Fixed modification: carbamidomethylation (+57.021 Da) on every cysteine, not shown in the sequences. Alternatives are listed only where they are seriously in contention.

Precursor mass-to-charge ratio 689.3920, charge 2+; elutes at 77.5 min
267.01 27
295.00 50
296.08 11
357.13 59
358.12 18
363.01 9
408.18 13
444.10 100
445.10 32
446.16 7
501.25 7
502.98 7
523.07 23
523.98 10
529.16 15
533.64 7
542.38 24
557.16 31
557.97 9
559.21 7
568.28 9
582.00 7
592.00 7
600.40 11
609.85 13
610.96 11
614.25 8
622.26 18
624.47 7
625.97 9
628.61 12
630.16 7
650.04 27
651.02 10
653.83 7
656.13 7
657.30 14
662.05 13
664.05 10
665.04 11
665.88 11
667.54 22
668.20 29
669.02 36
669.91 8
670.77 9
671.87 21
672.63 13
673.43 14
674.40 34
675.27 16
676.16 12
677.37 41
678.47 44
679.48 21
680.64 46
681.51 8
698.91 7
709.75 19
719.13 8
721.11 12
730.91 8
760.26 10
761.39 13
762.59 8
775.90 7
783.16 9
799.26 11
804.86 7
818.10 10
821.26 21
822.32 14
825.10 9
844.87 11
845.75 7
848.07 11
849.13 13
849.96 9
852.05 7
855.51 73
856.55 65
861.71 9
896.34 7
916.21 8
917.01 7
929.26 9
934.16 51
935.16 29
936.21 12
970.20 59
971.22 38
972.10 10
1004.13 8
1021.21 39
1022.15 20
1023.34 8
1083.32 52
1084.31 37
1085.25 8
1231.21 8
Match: FFIDGLQLSPLK
Confidence in the match: 99%
Mass error: -0.7 ppm; Share of listed intensity explained: 49%; Backbone bonds with an ion: 6 of 11; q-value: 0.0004; Observed mass: 1376.769 Da
Peak labels: 267.01 -> a2; 295.00 -> b2; 357.13 -> y3; 358.12 -> y3 iso1; 408.18 -> b3; 444.10 -> y4; 445.10 -> y4 iso1; 523.07 -> b4; 523.98 -> b4 iso1; 542.38 -> y10 2+; 557.16 -> y5; 557.97 -> y5 iso1; 668.20 -> y6-NH3; 680.64 -> parent-H2O 2+; 821.26 -> b7; 822.32 -> b7 iso1; 855.51 -> y8; 916.21 -> b8-H2O; 934.16 -> b8; 935.16 -> b8 iso1; 970.20 -> y9; 971.22 -> y9 iso1; 1021.21 -> b9; 1022.15 -> b9 iso1; 1083.32 -> y10; 1084.31 -> y10 iso1

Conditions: Digest: trypsin. Ion dissociation was performed by CID. Fragments were measured at unit resolution, so match them within 0.5 m/z.